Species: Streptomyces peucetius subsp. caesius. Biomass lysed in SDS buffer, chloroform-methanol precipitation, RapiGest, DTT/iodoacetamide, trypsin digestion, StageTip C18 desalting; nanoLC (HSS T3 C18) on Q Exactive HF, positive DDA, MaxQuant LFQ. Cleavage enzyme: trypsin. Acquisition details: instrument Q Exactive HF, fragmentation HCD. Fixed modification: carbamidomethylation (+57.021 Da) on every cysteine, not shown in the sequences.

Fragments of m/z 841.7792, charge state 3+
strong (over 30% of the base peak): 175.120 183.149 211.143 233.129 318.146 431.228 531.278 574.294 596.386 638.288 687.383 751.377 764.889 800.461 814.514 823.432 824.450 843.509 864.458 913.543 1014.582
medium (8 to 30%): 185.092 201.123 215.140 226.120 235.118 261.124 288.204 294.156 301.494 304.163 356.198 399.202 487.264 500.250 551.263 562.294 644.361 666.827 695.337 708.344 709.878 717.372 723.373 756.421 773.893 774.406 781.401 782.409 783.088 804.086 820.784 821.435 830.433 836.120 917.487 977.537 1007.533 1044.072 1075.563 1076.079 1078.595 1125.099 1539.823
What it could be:
1. LPYGPVGHVAYGPHTLLLSATM[Oxidation]GR (confidence 0.90)
Chemical formula: C115H179N31O31S | Explained intensity: 54%
Matched peaks: 175.120 y1 | 551.263 y5 | 638.288 y6 | 751.377 y7 | 864.458 y8 | 977.537 y9 | 1078.595 y10 | 1075.563 y21^2+ | 717.372 y21^3+ | 804.086 y23^3+ | 211.143 b2 | 431.228 b4 | 821.435 b8 | 723.373 b14^2+ | 773.893 b15^2+ | 830.433 b16^2+ | 574.294 y6-CH4SO | 687.383 y7-CH4SO | 800.461 y8-CH4SO | 913.543 y9-CH4SO | 531.278 y10-NH3^2+ | 1539.823 y15-CH4SO | 356.198 b3-H2O | 487.264 b10-H2O^2+ | 764.889 b15-H2O^2+ | 183.149 a2 | 294.156 VGH internal | 318.146 PYG internal